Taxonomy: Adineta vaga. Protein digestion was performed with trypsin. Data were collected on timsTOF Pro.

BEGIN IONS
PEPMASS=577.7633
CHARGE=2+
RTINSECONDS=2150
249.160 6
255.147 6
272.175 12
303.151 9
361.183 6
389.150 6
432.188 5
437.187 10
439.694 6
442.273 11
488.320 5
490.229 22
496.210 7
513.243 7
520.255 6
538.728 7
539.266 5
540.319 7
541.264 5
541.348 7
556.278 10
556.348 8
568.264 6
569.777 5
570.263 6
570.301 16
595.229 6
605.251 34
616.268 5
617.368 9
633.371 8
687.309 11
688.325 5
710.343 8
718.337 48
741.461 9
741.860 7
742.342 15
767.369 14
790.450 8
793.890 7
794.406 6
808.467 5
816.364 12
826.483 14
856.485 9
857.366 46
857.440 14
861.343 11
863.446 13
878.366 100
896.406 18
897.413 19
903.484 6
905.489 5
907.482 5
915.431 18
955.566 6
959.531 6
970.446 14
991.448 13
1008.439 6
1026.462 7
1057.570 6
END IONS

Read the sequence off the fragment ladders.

The precursor has m/z 577.7633 and charge 2+, which gives a neutral mass of 1153.512 Da.

Start at 19.018 (water plus a proton) and follow the y series from the C-terminus:
y 361.183: +342.165 = a gap (could be R + W, in either order)
y 490.229: +129.046 = E
y 605.251: +115.022 = D
y 718.337: +113.086 = L/I
y 878.366: +160.029 = C(+57.02)
y 991.448: +113.082 = L/I
Taking the last y ion from MH+ leaves 163.07 = Y

So far the sequence reads YLC[Carbamidomethyl]LDE<gap 342.165>, with masses in place of the unread parts. L is written for L/I.

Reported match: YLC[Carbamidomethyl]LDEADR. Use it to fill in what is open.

342.165 = ADR (calculated 342.165)
Calculated mass 1153.507 Da; observed 1153.512 Da.

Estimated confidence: 99%
Fragment matches: 249.160 a2, 361.183 y3, 389.150 internal C[Carbamidomethyl]LD, 437.187 b3, 439.694 y7 2+, 490.229 y4, 605.251 y5, 718.337 y6, 861.343 y7-NH3, 878.366 y7, 991.448 y8